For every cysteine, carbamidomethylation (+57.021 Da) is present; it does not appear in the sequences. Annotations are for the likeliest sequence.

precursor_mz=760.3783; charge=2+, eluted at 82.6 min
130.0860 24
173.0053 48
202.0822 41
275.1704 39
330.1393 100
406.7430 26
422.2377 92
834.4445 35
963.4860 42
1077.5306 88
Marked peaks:
275.1704: y2
422.2377: y3
834.4445: y7
963.4860: y8
1077.5306: y9
202.0822: b2
330.1393: b3
130.0860: y1-NH3
Leading candidate: SNQLNEQANVFQK
Estimated confidence: almost certain
Also possible: -
Formula: C64H102N20O23; Calculated monoisotopic mass: 1518.7427 Da; Precursor mass error: -0.4 ppm; Matched intensity: 86%; Backbone bonds with an ion: 7 of 12; Measured neutral mass: 1518.742 Da

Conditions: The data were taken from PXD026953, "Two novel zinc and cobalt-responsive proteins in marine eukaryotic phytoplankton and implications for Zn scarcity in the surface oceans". The sample: organism: Thalassiosira pseudonana; strain: CCMP1335; material: whole cells; treatment: zinc added (no cobalt); time: log phase; medium: EDTA-buffered trace metal seawater medium. Proteins were digested with trypsin. These spectra were measured on Q Exactive.